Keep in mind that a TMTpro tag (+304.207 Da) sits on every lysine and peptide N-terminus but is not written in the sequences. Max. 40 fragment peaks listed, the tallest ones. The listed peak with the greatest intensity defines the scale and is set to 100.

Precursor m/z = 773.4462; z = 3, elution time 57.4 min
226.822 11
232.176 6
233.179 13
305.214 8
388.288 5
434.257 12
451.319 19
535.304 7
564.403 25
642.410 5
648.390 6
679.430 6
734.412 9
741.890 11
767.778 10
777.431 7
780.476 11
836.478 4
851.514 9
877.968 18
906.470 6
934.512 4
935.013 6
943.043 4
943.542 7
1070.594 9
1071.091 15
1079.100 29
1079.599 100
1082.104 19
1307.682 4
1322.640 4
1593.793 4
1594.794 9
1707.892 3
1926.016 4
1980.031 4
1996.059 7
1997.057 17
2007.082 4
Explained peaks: y1 = 451.319 | y2 = 564.403 | y3 = 679.430 | y4 = 780.476 | y5 = 851.514 | y6^2+ = 642.410 | y11^2+ = 943.043 | b1 = 434.257 | b2 = 535.304 | b3 = 648.390 | b4 = 777.431 | b5 = 906.470 | b7^2+ = 734.412 | b10^2+ = 877.968 | b11^2+ = 934.512 | p-NH3^3+ = 767.778 | intact tag = 305.214 | b11^2+ iso1 = 935.013 | y11^2+ iso1 = 943.542
Rank 1: ETLEEEKATDIK, secure
Modified residues: only the fixed ones; Formula: C83[13C]21H175N17[15N]6O34; Bond coverage: 11 of 11; Precursor neutral mass: 2317.317 Da; Stretches of unproven order: none

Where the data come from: The digest was prepared with trypsin. MS/MS acquired on Orbitrap Fusion Lumos.